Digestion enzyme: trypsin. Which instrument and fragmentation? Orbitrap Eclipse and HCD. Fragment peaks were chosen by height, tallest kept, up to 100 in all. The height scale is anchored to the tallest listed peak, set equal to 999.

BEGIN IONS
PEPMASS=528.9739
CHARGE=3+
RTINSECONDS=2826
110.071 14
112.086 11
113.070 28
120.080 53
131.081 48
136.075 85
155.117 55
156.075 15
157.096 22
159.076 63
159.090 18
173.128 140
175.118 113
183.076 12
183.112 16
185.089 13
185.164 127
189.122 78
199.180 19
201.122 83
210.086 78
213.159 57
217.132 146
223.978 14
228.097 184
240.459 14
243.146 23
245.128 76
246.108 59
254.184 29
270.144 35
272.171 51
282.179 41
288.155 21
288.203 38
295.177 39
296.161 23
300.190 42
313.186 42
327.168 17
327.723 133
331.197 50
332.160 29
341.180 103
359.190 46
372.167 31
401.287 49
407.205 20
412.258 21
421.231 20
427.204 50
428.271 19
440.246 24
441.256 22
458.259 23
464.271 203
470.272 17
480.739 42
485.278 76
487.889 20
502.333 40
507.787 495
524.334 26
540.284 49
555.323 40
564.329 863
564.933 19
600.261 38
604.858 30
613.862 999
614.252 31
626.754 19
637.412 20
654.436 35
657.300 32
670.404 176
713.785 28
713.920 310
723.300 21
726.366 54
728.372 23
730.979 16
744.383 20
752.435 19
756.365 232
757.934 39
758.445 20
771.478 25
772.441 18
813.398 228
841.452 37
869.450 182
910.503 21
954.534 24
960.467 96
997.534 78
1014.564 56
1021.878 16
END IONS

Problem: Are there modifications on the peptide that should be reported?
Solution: None.

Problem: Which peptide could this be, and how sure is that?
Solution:
1. ASSIVISGTDIIRPR - confident, 99%

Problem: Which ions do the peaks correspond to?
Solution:
y1: 175.118
y2: 272.171
y3: 428.271
y5: 654.436
y5(2+): 327.723
y8(2+): 464.271
y9: 1014.564
y9(2+): 507.787
y10(2+): 564.329
y11(2+): 613.862
y12(2+): 670.404
y13(2+): 713.920
b2: 159.076
b3: 246.108
b4: 359.190
b5: 458.259
y4-NH3: 524.334
y5-NH3: 637.412
y6-NH3: 752.435
y8-NH3: 910.503
y9-NH3: 997.534
y10-H2O(2+): 555.323
y11-H2O(2+): 604.858
b3-H2O: 228.097
b4-H2O: 341.180
b5-H2O: 440.246
a2: 131.081
a4: 331.197
int. SI-CO: 173.128
int. SI-H2O: 183.112
int. IV-CO: 185.164
int. SI: 201.122
int. IV: 213.159
int. SSI-H2O: 270.144
int. SIV-H2O: 282.179
int. SSI: 288.155
int. SIV: 300.190
R-NH3 immonium: 112.086

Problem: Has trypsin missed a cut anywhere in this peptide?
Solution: Missed sites: 0.

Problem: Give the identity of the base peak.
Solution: The annotation at m/z 613.862 is y11(2+), which stands for the last 11 residues (VISGTDIIRPR), charge 2+.

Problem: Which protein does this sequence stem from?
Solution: Fumarylacetoacetase (FAH, Q8RW90), residues 168 to 182 (shared; other genes: 4).